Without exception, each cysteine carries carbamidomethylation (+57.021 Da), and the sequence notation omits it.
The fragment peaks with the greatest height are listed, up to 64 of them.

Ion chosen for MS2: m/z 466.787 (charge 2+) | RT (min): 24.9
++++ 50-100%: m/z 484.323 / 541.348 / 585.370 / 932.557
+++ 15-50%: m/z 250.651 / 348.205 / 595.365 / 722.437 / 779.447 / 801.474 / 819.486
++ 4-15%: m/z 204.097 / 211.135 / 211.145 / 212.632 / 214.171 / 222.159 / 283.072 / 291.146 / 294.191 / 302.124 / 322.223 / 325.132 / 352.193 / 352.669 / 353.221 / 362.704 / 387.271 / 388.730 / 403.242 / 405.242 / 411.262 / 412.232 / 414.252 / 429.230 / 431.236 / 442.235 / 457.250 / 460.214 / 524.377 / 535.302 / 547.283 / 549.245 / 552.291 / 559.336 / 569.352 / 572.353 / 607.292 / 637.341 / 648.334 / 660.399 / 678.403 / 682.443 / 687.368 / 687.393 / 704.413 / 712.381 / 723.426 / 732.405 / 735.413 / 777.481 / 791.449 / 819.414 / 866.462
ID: LPHPIRSL
Confidence: outside chance, 20%
Next best: LPPHIRSL, outside chance, 5%; something unlisted, favoured, 75%
These differ by one swap of neighbours.
Observed mass: 931.559 Da
What each peak is (best match):
585.370 → y5
722.437 → y6
819.486 → y7
211.145 → b2
348.205 → b3
801.474 → b7

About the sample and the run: Organisms in this study: Saccharomyces cerevisiae and Escherichia coli str. K-12 substr. W3110. Recorded for this sample: extract: newly synthesised protein eluate (amino acid-blocked streptavidin beads). The peptides result from digestion with trypsin. Measured on Bruker Daltonics timsTOF series.